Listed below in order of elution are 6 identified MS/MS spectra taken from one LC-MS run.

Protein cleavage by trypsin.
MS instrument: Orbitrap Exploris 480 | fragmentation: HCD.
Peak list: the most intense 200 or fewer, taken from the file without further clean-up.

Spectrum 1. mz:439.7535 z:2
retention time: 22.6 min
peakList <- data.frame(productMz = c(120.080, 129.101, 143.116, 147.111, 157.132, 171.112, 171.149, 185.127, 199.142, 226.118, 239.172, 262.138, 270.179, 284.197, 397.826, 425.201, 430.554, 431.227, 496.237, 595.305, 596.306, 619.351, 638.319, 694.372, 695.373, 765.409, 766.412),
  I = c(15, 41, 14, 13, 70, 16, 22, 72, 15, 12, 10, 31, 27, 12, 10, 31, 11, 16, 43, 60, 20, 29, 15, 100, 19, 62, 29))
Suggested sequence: IAVVAYDK, high
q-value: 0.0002 | Neutral mass: 877.492 Da | Order not shown by the fragments: none
Marked peaks: 147.111 = y1, 262.138 = y2, 425.201 = y3, 496.237 = y4, 595.305 = y5, 694.372 = y6, 765.409 = y7, 185.127 = b2, 284.197 = b3, 129.101 = y1-18, 157.132 = a2, 143.116 = AV-28 internal, 171.112 = AV internal, 171.149 = VV-28 internal, 199.142 = VV internal, 270.179 = AVV internal, 596.306 = y5 iso1, 695.373 = y6 iso1, 766.412 = y7 iso1

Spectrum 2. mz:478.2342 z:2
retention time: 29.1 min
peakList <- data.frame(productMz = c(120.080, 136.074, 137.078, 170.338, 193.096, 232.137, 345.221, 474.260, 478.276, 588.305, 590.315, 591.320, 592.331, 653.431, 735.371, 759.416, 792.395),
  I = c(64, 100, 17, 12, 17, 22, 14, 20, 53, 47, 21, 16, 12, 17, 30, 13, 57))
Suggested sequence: YGFNEIGR, high
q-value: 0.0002 | Neutral mass: 954.454 Da | Order not shown by the fragments: G7-R8
Marked peaks: 232.137 = y2, 345.221 = y3, 474.260 = y4, 588.305 = y5, 735.371 = y6, 792.395 = y7, 193.096 = a2, 120.080 = imm F, 136.074 = imm Y, 137.078 = imm Y iso1

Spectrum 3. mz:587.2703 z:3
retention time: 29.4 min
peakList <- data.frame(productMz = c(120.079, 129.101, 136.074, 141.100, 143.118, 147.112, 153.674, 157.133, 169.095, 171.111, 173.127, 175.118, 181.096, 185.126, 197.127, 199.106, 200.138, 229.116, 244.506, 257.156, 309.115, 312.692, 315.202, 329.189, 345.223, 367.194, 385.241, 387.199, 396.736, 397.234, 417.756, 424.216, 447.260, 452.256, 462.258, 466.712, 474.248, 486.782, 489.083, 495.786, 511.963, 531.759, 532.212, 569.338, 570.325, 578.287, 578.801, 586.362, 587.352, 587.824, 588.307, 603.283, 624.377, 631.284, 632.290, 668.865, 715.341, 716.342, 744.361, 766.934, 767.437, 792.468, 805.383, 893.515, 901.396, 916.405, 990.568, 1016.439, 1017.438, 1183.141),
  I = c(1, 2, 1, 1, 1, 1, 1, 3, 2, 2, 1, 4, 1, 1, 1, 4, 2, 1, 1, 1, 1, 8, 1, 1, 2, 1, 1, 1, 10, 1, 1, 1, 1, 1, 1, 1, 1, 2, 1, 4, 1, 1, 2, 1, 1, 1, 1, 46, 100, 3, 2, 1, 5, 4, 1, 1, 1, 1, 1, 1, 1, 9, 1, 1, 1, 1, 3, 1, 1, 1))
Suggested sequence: RMDEVIDGEYQNYK, fairly high
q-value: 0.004 | Neutral mass: 1758.789 Da | Order not shown by the fragments: R1-E4, Y10-Q11, N12-Y13
Marked peaks: 147.112 = y1, 424.216 = y3, 715.341 = y5, 901.396 = y7, 1016.439 = y8, 532.212 = b4, 631.284 = b5, 744.361 = b6, 916.405 = b8, 129.101 = y1-18, 603.283 = a5, 136.074 = imm Y, 632.290 = b5 iso1, 716.342 = y5 iso1, 1017.438 = y8 iso1

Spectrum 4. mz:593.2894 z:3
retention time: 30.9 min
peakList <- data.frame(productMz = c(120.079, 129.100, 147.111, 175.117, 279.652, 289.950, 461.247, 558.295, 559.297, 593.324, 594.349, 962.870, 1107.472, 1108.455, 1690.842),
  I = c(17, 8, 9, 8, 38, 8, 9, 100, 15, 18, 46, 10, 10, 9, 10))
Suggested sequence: SKNEPFESGMLPTGGAR, fairly high
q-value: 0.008 | Neutral mass: 1776.846 Da | Order not shown by the fragments: K2-M10, T13-A16
Marked peaks: 175.117 = y1, 461.247 = y5, 558.295 = y6, 279.652 = y6(2+), 1690.842 = y16, 1107.472 = b10, 120.079 = imm F, 559.297 = y6 iso1

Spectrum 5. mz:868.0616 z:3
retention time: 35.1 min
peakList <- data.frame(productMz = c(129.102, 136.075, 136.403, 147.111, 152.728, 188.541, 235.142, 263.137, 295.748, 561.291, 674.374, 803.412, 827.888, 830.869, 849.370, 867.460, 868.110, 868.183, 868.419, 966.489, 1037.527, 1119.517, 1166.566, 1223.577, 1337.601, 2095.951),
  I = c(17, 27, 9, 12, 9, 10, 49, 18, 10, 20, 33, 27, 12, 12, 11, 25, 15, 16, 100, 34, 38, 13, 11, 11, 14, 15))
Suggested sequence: YVLDKGEDC[+57.0215]GQNGEAYELSLADR, fairly high
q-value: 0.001 | Neutral mass: 2601.163 Da | Order not shown by the fragments: Y1-V2, L3-Q11, S19-R23
Marked peaks: 561.291 = y5, 674.374 = y6, 803.412 = y7, 966.489 = y8, 1037.527 = y9, 1166.566 = y10, 1223.577 = y11, 1337.601 = y12, 263.137 = b2, 235.142 = a2, 136.075 = imm Y

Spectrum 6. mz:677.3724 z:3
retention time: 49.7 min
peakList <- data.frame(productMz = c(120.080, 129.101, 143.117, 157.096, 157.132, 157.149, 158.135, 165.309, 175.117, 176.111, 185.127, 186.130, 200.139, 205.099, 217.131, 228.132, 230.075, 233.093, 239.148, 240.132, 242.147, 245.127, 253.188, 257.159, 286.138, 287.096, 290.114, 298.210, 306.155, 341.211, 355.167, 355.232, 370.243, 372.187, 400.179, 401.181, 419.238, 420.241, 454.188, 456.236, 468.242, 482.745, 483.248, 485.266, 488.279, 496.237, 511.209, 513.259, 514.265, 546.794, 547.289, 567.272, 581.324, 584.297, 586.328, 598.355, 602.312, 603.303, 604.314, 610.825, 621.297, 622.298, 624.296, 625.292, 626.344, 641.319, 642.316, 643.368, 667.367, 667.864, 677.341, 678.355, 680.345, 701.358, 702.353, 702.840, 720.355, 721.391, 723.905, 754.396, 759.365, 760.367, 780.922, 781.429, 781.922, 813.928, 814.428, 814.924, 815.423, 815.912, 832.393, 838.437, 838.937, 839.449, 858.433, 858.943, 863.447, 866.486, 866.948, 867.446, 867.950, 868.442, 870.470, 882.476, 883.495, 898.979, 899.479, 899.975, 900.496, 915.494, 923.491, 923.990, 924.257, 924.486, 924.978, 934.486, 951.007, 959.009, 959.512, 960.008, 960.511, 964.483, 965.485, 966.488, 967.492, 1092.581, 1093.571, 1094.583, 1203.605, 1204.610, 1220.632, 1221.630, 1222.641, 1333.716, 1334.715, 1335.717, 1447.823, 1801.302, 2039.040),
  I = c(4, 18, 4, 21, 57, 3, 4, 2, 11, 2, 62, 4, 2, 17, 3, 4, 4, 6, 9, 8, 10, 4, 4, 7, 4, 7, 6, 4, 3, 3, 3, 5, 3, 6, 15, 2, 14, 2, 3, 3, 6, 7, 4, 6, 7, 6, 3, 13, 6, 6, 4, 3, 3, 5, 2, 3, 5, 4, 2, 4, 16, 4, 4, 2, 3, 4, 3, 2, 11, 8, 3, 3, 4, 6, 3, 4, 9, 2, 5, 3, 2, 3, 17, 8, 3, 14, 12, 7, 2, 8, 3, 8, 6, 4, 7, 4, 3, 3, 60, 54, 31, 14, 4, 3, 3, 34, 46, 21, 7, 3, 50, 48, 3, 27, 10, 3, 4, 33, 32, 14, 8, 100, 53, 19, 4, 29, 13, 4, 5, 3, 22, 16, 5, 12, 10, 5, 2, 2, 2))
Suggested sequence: IAIGDNLLQKPFVSDLMR, high
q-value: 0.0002 | Neutral mass: 2029.095 Da | Order not shown by the fragments: P11-F12, S14-D15
Marked peaks: 175.117 = y1, 306.155 = y2, 419.238 = y3, 621.297 = y5, 720.355 = y6, 964.483 = y8, 482.745 = y8(2+), 1092.581 = y9, 546.794 = y9(2+), 1220.632 = y10, 610.825 = y10(2+), 1333.716 = y11, 667.367 = y11(2+), 723.905 = y12(2+), 780.922 = y13(2+), 838.437 = y14(2+), 866.948 = y15(2+), 923.491 = y16(2+), 959.009 = y17(2+), 185.127 = b2, 298.210 = b3, 355.232 = b4, 584.297 = b6, 702.353 = y6-18, 1203.605 = y10-17, 602.312 = y10-17(2+), 858.433 = y15-17(2+), 567.272 = b6-17, 157.132 = a2, 200.139 = NL-28 internal, 217.131 = PF-28 internal, 228.132 = NL internal, 230.075 = DN internal, 242.147 = LQ internal, 245.127 = PF internal, 257.159 = QK internal, 286.138 = IGD internal, 287.096 = GDN internal, 370.243 = LQK internal, 400.179 = IGDN internal, 120.080 = imm F, 158.135 = a2 iso1, 186.130 = b2 iso1, 401.181 = IGDN internal iso1, 420.241 = y3 iso1, 483.248 = y8(2+) iso1, 622.298 = y5 iso1, 667.864 = y11(2+) iso1, 781.429 = y13(2+) iso1, 838.937 = y14(2+) iso1, 867.446 = y15(2+) iso1, 867.950 = y15(2+) iso2, 923.990 = y16(2+) iso1, 924.486 = y16(2+) iso2, 959.512 = y17(2+) iso1, 960.008 = y17(2+) iso2, 960.511 = y17(2+) iso3, 965.485 = y8 iso1, 966.488 = y8 iso2, 967.492 = y8 iso3, 1204.610 = y10-17 iso1, 1221.630 = y10 iso1, 1222.641 = y10 iso2, 1334.715 = y11 iso1, 1335.717 = y11 iso2